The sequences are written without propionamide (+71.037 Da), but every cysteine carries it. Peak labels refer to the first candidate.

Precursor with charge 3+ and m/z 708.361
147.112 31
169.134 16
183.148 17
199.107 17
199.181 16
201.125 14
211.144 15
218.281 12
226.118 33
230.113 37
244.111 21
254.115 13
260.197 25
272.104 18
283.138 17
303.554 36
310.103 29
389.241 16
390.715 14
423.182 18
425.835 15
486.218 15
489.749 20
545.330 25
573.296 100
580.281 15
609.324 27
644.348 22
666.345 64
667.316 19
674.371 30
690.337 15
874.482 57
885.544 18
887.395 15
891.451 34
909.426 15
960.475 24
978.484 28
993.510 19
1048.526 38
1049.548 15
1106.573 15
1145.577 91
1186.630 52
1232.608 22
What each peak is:
* 573.30 = y(10)++
* 1145.58 = y(10)
* 666.35 = b(7)
* 874.48 = y(8)
* 1048.53 = y(9)
* 891.45 = b(9)
* 226.12 = PQ internal
* 147.11 = y(1)
* 674.37 = y(6)
* 978.48 = b(10)
* 609.32 = b(6)
* 260.20 = y(2)
* 545.33 = y(5)
* 960.48 = b(10)-H2O
* 1232.61 = y(11)
* 244.11 = PC-CO internal
* 272.10 = PC internal
* 183.15 = PL-CO internal
* 283.14 = GPQ internal
* 199.11 = b(2)
* 389.24 = y(3)
* 211.14 = PL internal
* 201.13 = SL internal
Peptide: TPLPEAGPQSPCSLEGVEIK (confidence 0.99)
Mods: only the fixed ones
Formula: C92H151N23O32S
Theoretical neutral mass: 2122.0616 Da
Cleavages seen: 12 of 19
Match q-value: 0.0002
Protein's organism: Bos taurus
Neutral mass: 2122.061 Da

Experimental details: The sample was obtained from Bos taurus. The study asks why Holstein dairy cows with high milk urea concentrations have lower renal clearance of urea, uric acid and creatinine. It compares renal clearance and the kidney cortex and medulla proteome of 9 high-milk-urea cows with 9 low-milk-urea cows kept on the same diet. Experimental condition: strain: German Holstein; material: kidney cortex and medulla; medium: total mixed ration, 15% crude protein. Protein cleavage by trypsin. Run on Q Exactive HF.